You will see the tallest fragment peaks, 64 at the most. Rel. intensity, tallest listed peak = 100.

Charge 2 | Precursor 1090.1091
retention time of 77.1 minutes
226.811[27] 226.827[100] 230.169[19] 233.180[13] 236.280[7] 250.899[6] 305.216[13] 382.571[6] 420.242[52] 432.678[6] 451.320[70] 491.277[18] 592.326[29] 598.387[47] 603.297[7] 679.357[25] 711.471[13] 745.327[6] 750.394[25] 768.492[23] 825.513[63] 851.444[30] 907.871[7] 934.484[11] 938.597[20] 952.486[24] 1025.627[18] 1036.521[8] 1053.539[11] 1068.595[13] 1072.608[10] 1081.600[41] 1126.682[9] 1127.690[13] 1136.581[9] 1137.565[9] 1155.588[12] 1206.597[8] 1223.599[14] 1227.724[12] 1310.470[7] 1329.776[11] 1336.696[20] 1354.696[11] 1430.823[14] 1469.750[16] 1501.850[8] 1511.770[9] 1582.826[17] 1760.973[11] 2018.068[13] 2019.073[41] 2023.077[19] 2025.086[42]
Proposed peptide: (+304.21)-DATSATTTTSLGGLFK(+304.21)
Match probability: 0.99
PTMs: a TMTpro tag on the N-terminus and a TMTpro tag on K16
Molecular formula: C83[13C]14H161N19[15N]4O32
Monoisotopic mass: 2178.2029 Da
Precursor error: +0.3 ppm
Precursor neutral mass: 2178.204 Da
Identified fragments:
226.811[27] [n/a] 226.827[100] [n/a] 230.169[19] [n/a] 233.180[13] [n/a] 236.280[7] [n/a] 250.899[6] [n/a] 305.216[13] [tag ion] 382.571[6] [n/a] 420.242[52] [b1] 432.678[6] [n/a] 451.320[70] [y1] 491.277[18] [b2] 592.326[29] [b3] 598.387[47] [y2] 603.297[7] [n/a] 679.357[25] [b4] 711.471[13] [y3] 745.327[6] [n/a] 750.394[25] [b5] 768.492[23] [y4] 825.513[63] [y5] 851.444[30] [b6] 907.871[7] [n/a] 934.484[11] [b7-H2O] 938.597[20] [y6] 952.486[24] [b7] 1025.627[18] [y7] 1036.521[8] [n/a] 1053.539[11] [b8] 1068.595[13] [n/a] 1072.608[10] [n/a] 1081.600[41] [parent-NH3^2] 1126.682[9] [y8] 1127.690[13] [y8 M+1] 1136.581[9] [b9-H2O] 1137.565[9] [n/a] 1155.588[12] [n/a] 1206.597[8] [n/a] 1223.599[14] [b10-H2O] 1227.724[12] [y9] 1310.470[7] [n/a] 1329.776[11] [n/a] 1336.696[20] [b11-H2O] 1354.696[11] [b11] 1430.823[14] [n/a] 1469.750[16] [n/a] 1501.850[8] [n/a] 1511.770[9] [n/a] 1582.826[17] [n/a] 1760.973[11] [n/a] 2018.068[13] [n/a] 2019.073[41] [n/a] 2023.077[19] [n/a] 2025.086[42] [n/a]

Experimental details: Proteolysis was carried out with trypsin. Mass spectrometer: Orbitrap Fusion Lumos.